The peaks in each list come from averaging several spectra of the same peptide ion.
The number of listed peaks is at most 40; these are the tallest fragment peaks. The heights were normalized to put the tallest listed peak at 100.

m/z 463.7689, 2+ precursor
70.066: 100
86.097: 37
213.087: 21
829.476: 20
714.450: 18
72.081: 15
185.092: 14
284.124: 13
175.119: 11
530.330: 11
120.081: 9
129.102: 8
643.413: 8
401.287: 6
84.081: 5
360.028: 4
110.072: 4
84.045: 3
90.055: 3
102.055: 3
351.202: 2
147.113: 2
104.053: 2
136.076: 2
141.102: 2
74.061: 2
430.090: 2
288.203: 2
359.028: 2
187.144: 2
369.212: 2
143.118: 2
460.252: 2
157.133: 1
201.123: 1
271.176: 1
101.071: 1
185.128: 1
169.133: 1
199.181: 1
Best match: PDALELIR (0.99)
Elemental formula: C41H71N11O13; Calculated mass: 925.5233 Da; Source protein: Argininosuccinate lyase (argH, P11447); Taxon: Escherichia coli
Assigned peaks: {"175.12": "y1", "288.20": "y2", "401.29": "y3", "530.33": "y4", "643.41": "y5", "714.45": "y6", "829.48": "y7", "213.09": "b2", "284.12": "b3", "271.18": "y2-NH3", "185.09": "a2", "157.13": "int. AL-CO", "185.13": "int. AL", "70.07": "imm. P", "84.05": "imm. E-H2O", "86.10": "imm. L/I", "102.06": "imm. E"}

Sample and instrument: The sample comes from Escherichia coli. Dissociation method: HCD.